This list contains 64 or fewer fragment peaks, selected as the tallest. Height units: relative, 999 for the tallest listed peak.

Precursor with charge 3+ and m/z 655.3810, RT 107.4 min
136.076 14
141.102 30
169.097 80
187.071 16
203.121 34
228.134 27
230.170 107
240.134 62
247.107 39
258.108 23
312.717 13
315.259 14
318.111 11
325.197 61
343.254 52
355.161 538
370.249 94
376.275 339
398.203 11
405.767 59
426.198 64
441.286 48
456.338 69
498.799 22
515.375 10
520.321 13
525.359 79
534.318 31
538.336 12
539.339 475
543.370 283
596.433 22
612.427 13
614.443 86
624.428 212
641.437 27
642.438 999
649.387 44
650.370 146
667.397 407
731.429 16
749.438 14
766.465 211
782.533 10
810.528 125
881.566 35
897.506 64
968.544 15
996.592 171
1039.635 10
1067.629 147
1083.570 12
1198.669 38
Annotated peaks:
mz,ion
136.076,Imm-Y
141.102,int(PA-CO)
169.097,int(PA)
187.071,int(AD)
228.134,int(VQ)
230.170,whole tag
240.134,int(PAA)
258.108,int(AAD)
315.259,a1
318.111,int(DAM)
343.254,b1
355.161,int(PAAD)
376.275,y1
426.198,int(PAADA)
456.338,b2
515.375,a3
525.359,b3-H2O
539.339,y2
543.370,b3
614.443,a4
624.428,b4-H2O
642.438,b4
649.387,y3-H2O
650.370,y3-NH3
667.397,y3
749.438,y4-NH3
766.465,y4
782.533,a6
810.528,b6
881.566,b7
897.506,y5
968.544,y6
996.592,b8
1039.635,a9
1067.629,b9
1083.570,y7
1198.669,b10
Likeliest peptide: (tmt)-LLSVPAADAMVQYK(tmt) [99%]
Modifications: a TMT 6/10/11-plex tag on the N-terminus and a TMT 6/10/11-plex tag on K14
Matched intensity: 91%
Cleavages seen: 12 of 13
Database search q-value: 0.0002
Observed mass: 1963.121 Da
Order taken from the database: P5-A6

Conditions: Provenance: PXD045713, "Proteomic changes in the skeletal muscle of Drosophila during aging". Origin (species): Drosophila melanogaster. Sample details: run type: fraction series; strain: w1118; material: thorax (skeletal muscle), male; mixed conditions: age 1 week and 8 weeks; fraction: 10. The digesting enzyme was trypsin. Instrument used: Orbitrap Fusion. Fragmentation used: HCD.